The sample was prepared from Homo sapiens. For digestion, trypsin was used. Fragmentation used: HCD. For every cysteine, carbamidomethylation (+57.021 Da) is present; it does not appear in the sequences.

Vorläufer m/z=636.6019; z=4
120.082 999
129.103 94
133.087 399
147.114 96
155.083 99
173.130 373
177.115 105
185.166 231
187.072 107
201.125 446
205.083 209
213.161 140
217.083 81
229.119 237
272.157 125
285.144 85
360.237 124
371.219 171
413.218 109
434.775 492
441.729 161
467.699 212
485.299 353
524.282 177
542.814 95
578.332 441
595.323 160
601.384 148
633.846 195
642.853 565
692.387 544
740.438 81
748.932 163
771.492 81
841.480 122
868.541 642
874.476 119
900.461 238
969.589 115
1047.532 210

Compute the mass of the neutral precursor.
2542.378 Da, where the mass equals 4 times (m/z − 1.00728).

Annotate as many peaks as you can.
y1 +K 147.114
y3 +GR 360.237
y5 +QI 601.384
y7 +GI 771.492
y8 +P 868.541
y8^2+ 434.775
y9 +T 969.589
y9^2+ 485.299
y10^2+ +D 542.814
y11^2+ +A 578.332
y12^2+ +E 642.853
y13^2+ +V 692.387
y14^2+ +I 748.932
b5 524.282
b6 +A 595.323
b9 +FTG 900.461
b10 +F 1047.532
y1-H2O 129.103
y12-H2O^2+ 633.846
b8-H2O^2+ 413.218
b9-H2O^2+ 441.729
internal PG 155.083
internal IV-CO 185.166
internal AD 187.072
internal VE-CO 201.125
internal IV 213.161
internal DT 217.083
internal VE 229.119
immonium F 120.082

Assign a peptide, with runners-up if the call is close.
(ac)-APANKAFTGFIVEADTPGIQIGRK
Match confidence: confident, 99%
Other candidates: none in contention

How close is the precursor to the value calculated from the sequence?
Referenced to the computed m/z of 636.5959, the error is +9.5 ppm.

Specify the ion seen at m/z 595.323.
The ion b6 accounts for m/z 595.323: the first 6 residues (APANKA), charge 1+.

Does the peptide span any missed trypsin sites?
2; cleavage was missed after K5 and R23.